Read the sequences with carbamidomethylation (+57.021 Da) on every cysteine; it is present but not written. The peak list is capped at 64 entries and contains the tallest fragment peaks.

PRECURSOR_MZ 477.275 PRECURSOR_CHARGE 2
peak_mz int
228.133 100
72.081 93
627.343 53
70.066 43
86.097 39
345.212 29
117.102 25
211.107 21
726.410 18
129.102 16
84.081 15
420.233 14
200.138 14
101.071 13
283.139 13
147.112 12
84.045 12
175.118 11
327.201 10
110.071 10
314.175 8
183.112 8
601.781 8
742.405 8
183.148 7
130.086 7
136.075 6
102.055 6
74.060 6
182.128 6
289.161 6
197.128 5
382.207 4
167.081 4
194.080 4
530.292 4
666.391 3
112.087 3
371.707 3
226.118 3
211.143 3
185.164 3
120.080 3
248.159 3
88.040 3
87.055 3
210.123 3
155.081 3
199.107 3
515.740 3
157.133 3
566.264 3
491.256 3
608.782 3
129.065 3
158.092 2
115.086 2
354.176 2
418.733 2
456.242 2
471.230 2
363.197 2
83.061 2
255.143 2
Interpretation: VQVPGQPTK [99%]
Modified residues: none | Chemical formula: C42H72N12O13 | Calculated monoisotopic mass: 952.5342 Da | Intensity explained: 70% | From protein: Tubulin folding cofactor B (TBCB, A0A671VWR8) | Organism: Sparus aurata | Neutral mass: 952.535 Da | Order taken from the database: V1-Q2, G5-Q6
Peak identities:
70.07  imm. P
72.08  imm. V
74.06  imm. T
84.05  imm. Q-NH3
84.08  imm. K-NH3
101.07  imm. Q
129.10  y1-H2O
130.09  y1-NH3
147.11  y1
155.08  internal-PG
197.13  internal-VP
199.11  internal-PT
200.14  a2
210.12  b2-H2O
211.11  b2-NH3
226.12  internal-QP
228.13  b2
248.16  y2
283.14  internal-PGQ
314.18  y6++
327.20  b3
345.21  y3
382.21  internal-QVPG
418.73  y8-H2O++
456.24  y4-NH3
530.29  y5
627.34  y6
726.41  y7

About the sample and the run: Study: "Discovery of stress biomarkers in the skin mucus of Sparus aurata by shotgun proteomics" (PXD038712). Sample source (organism): Sparus aurata. The sample: material: skin mucus; treatment: hypoxia. Proteins were proteolysed with trypsin. Note that the instrument was Q Exactive.